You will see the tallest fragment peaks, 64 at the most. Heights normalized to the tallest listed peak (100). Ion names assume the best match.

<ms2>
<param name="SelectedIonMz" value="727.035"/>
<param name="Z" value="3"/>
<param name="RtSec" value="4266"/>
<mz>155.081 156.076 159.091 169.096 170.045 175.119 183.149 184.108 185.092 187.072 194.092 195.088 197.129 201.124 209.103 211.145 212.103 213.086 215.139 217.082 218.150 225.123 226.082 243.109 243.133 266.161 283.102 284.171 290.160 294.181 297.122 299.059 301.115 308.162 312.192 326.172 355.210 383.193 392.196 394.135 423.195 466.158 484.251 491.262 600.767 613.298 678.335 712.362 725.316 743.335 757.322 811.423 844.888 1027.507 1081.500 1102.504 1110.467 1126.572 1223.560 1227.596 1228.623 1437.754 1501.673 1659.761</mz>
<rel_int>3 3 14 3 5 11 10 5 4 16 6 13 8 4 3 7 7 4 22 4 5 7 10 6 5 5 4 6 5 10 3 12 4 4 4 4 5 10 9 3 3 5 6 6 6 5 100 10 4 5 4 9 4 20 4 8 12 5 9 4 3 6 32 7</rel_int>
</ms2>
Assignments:
284.171,y2 +HK
355.210,y3 +A
484.251,y4 +E
613.298,y5 +E
712.362,y6 +V
811.423,y7 +V
1027.507,y9 +SE
1126.572,y10 +V
1437.754,y13 +PLT
243.133,b2 +EL
266.161,y2-H2O
225.123,b2-H2O
215.139,a2
Candidate sequences:
* ELGENQAPLTVSEVVEEAHK (confidence 99%)
Monoisotopic mass: 2178.0804 Da
Explained intensity: 20%
Cleavages seen: 10 of 19
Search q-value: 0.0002
Measured neutral mass: 2178.083 Da

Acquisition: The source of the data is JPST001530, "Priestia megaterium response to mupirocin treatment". Organism(s): Priestia megaterium NBRC 15308 = ATCC 14581. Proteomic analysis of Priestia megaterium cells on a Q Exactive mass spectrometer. Sample conditions: strain: NBRC 15308 (ATCC 14581). Enzymatic digestion was performed using trypsin. MS used: Q Exactive.